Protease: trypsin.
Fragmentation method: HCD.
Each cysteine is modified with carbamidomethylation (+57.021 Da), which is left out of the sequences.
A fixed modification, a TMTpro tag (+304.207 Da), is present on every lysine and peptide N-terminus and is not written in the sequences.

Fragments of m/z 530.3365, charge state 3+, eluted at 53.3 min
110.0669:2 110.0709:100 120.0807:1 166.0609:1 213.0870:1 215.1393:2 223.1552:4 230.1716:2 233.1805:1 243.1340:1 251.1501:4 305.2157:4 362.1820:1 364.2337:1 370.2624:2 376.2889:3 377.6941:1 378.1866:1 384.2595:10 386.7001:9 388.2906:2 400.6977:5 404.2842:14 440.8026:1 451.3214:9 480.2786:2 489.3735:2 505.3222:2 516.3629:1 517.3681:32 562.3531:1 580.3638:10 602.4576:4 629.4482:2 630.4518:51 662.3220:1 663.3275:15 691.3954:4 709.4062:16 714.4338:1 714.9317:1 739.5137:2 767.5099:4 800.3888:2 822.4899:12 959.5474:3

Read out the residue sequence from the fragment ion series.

The precursor ion (m/z 530.3365, charge 3+) has a neutral mass of 1587.988 Da.

y ladder (C-terminus first), start = water + proton (19.018):
y1 451.3214: +432.3036 = K(+304.21)
y2 580.3638: +129.0424 = E
y3 709.4062: +129.0424 = E
y4 822.4899: +113.0837 = L/I
y5 959.5474: +137.0575 = H
The last y ion falls 629.45 short of MH+, which corresponds to residues left unassigned

Start at 1.007 (a proton) and follow the b series from the N-terminus:
b1 404.2842: +403.2769 = V with the terminal +304.21
b2 517.3681: +113.0839 = L/I
b3 630.4518: +113.0837 = L/I
b4 767.5099: +137.0581 = H

So the match is VLLHLEEK, and its mass works out to 1587.985 Da. The ladders do not distinguish L from I.

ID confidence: 99%
Peak assignments: imm(H) at 110.0709 | internal LE-CO at 215.1393 | internal LH-CO at 223.1552 | internal LE at 243.1340 | internal LH at 251.1501 | cleaved tag at 305.2157 | internal LLH at 364.2337 | a1 at 376.2889 | b4(2+) at 384.2595 | b1 at 404.2842 | b5(2+) at 440.8026 | y1 at 451.3214 | y5(2+) at 480.2786 | a2 at 489.3735 | b6(2+) at 505.3222 | b2 at 517.3681 | y2-H2O at 562.3531 | y2 at 580.3638 | a3 at 602.4576 | b3 at 630.4518 | y3-H2O at 691.3954 | y3 at 709.4062 | a4 at 739.5137 | b4 at 767.5099 | y4 at 822.4899 | y5 at 959.5474